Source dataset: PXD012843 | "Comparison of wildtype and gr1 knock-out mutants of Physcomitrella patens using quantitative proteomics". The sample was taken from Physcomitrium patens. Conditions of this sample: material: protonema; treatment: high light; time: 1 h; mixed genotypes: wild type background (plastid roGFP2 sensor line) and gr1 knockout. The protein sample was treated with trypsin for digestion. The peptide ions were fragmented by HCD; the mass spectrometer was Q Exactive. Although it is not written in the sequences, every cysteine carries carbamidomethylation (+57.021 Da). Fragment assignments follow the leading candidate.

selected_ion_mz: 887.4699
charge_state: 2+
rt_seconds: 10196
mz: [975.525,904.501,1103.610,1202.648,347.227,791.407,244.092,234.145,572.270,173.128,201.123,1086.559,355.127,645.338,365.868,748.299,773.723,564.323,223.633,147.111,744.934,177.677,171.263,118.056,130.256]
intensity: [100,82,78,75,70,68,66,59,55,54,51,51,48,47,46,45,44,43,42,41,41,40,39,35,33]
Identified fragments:
* 147.11 = y1 +K
* 234.15 = y2 +S
* 347.23 = y3 +L
* 791.41 = y7
* 904.50 = y8 +L
* 975.53 = y9 +A
* 1103.61 = y10 +Q
* 1202.65 = y11 +V
* 201.12 = b2 +SL
* 572.27 = b5 +DQQ
* 1086.56 = y10-NH3
* 173.13 = a2
* 244.09 = internal-DQ
Proposed peptide: SLDQQVQALSDEILSK - 99%
Modified residues: none
Chemical formula: C75H128N20O29
Calculated monoisotopic mass: 1772.9156 Da
Error: +5.4 ppm
Intensity explained: 63%
Cleavages seen: 9 of 15
Observed mass: 1772.925 Da